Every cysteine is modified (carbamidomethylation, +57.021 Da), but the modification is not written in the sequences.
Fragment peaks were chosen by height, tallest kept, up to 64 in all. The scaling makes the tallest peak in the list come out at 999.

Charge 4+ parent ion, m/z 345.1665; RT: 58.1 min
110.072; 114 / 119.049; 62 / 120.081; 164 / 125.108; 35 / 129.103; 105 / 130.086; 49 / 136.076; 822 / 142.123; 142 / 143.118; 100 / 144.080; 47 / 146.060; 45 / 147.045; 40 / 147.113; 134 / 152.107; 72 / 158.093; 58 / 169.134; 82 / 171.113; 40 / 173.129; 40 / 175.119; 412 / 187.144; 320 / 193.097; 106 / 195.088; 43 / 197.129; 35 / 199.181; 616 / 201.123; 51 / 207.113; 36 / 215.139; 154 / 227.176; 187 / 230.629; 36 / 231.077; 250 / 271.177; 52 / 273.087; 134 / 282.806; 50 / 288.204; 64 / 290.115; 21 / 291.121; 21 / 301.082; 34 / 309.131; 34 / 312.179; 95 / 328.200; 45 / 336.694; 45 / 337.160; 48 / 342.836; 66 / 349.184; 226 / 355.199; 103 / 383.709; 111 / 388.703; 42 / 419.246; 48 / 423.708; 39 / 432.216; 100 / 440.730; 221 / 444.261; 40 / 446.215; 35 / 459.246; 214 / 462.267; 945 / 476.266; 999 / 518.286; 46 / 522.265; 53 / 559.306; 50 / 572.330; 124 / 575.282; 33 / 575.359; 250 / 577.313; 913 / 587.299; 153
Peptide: NGYYNGHIFHR - almost certain
Molecular formula: C63H84N20O16
Monoisotopic mass: 1376.6374 Da
Error: -0.4 ppm
Bonds covered: 8 of 10
Stretches of unproven order: N1-Y3
Labelled peaks: Imm-H at 110.07, Imm-F at 120.08, Imm-Y at 136.08, y_1-NH3 at 158.09, y_1 at 175.12, int NGH at 309.13, y_2 at 312.18, y_5++ at 355.20, y_6++ at 383.71, y_7-NH3++ at 432.22, y_7++ at 440.73, y_3 at 459.25, y_8++ at 522.27, y_4 at 572.33

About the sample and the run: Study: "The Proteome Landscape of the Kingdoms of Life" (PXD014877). The sample: organism: Gallus gallus; fraction: high-pH fraction 7. The peptides come from proteins digested with trypsin. For these measurements the instrument was Q Exactive and fragmentation was done by HCD.